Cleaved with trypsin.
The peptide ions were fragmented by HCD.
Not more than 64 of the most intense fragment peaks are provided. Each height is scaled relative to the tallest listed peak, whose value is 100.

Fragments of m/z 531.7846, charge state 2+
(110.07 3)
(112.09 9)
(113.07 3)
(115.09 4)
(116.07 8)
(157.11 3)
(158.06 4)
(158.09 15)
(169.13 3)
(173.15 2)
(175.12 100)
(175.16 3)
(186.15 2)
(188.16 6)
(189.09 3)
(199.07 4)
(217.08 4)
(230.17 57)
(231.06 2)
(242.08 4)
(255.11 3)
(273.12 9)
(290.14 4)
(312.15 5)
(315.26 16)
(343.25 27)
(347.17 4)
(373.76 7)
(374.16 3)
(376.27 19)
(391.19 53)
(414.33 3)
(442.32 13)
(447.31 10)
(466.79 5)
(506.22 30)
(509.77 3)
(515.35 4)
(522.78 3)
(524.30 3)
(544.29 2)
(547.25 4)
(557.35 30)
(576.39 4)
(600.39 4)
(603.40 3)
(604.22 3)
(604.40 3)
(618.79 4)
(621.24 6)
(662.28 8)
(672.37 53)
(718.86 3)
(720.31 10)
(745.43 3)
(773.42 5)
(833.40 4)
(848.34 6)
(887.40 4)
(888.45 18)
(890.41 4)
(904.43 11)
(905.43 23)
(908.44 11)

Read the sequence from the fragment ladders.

At charge 2+, a precursor m/z of 531.7846 gives a neutral mass of 1061.555 Da.

The y series goes from the C-terminus, and its starting value is water plus a proton (19.018):
y1 175.12: +156.10 = R
y2 290.14: +115.02 = D
y3 391.19: +101.05 = T
y4 506.22: +115.03 = D
y5 621.24: +115.02 = D
y6 720.31: +99.07 = V
The whole peptide (MH+) lies 342.25 above the last y ion, matching L/I with the terminal +229.16

b series, reading in from the N-terminus, initial value a proton (1.007):
b1 343.25: +342.24 = L/I with the terminal +229.16
b2 442.32: +99.07 = V
b3 557.35: +115.03 = D
b4 672.37: +115.02 = D
b5 773.42: +101.05 = T
b6 888.45: +115.03 = D
Delta mass, final b ion to full peptide (MH+ minus water): 156.10 = R

We match the spectrum to [TMT6plex]-LVDDTDR, calculated mass 1061.556 Da. The ladders do not distinguish L from I.

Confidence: high, 99%
Assignments:
175.12	y1
230.17	tag ion
391.19	y3
672.37	b4
557.35	b3
506.22	y4
343.25	b1
888.45	b6
315.26	a1
158.09	y1-NH3
442.32	b2
720.31	y6
112.09	R-NH3 immonium
273.12	y2-NH3
621.24	y5
773.42	b5
217.08	int. DT
290.14	y2
199.07	int. DT-H2O
374.16	y3-NH3
745.43	a5
522.78	parent-H2O++
414.33	a2
189.09	int. DT-CO
604.22	y5-NH3
157.11	y1-H2O
231.06	int. DD